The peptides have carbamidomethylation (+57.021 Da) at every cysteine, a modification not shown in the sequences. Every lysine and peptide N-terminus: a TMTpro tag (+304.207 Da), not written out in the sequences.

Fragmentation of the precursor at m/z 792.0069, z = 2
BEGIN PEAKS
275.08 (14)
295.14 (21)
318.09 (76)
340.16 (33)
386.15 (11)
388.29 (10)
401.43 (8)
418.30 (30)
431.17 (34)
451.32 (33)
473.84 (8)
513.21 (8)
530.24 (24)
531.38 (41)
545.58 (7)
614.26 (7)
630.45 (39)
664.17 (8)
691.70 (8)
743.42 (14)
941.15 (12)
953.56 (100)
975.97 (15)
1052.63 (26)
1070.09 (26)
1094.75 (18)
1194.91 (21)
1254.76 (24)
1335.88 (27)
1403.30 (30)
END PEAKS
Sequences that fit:
1. LIVPIYEK (strong, 95%)
Mods: only the fixed ones; Chemical formula: C64[13C]14H129N11[15N]4O18; Calculated mass: 1581.9991 Da; Precursor error: +0.1 ppm; Observed mass: 1581.999 Da
Peak annotations:
y5: 953.56
b2: 531.38
b3: 630.45
y1: 451.32
b1: 418.30
y6: 1052.63
y3: 743.42

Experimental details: Sample source (organism): Homo sapiens. The study asks how cancer-associated fibroblasts make EML4-ALK-driven non-small cell lung cancer cells resistant to ALK kinase inhibitors. Cell-type-specific labelling with amino acid precursors (CTAP) was combined with TMTpro 16-plex expression proteomics to compare cancer cells in monoculture and in coculture with fibroblasts, treated with vehicle (DMSO) or an ALK inhibitor, with 4 replicates each. All runs here are high-pH fractions of one multiplexed pool. The sample: run type: fraction series; extract: whole proteome (no phospho-enrichment); tmt channels: vehicle (DMSO) or ALK inhibitor (AL1), monoculture or coculture with fibroblasts, 4 replicates each; fraction: 02. Peptides were produced with trypsin as the protease. The experiment used Q Exactive as its mass spectrometer.